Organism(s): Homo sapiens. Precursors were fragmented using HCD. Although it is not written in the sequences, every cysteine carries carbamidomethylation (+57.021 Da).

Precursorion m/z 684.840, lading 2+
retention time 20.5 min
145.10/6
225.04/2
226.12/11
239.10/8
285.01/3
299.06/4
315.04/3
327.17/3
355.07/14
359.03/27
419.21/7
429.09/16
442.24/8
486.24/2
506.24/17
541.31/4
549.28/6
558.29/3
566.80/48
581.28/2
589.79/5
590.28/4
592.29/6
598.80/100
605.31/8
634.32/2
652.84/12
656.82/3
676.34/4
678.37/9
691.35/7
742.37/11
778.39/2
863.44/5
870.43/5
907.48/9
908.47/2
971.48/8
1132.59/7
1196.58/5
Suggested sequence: TAPQTQHVSPM(ox)R, almost certain
Modified residues: oxidation on M11 | Molecular formula: C56H93N19O19S | Monoisotopic mass: 1367.6616 Da | Explained intensity: 76% | Species: Homo sapiens | Observed mass: 1367.665 Da | Stretches of unproven order: P3-Q4, P10-R12
Peak annotations:
145.10 → a2
226.12 → int PQ
327.17 → int PQT
419.21 → y3
442.24 → y4-CH4SO
486.24 → y8 2+
506.24 → y4
541.31 → y5-CH4SO
566.80 → y10-CH4SO 2+
589.79 → y10-H2O 2+
590.28 → y10-NH3 2+
592.29 → int PQTQH
598.80 → y10 2+
605.31 → y5
634.32 → y11 2+
652.84 → precursor-CH4SO 2+
678.37 → y6-CH4SO
691.35 → int PQTQHV
742.37 → y6
863.44 → b8
870.43 → y7
907.48 → y8-CH4SO
971.48 → y8
1132.59 → y10-CH4SO
1196.58 → y10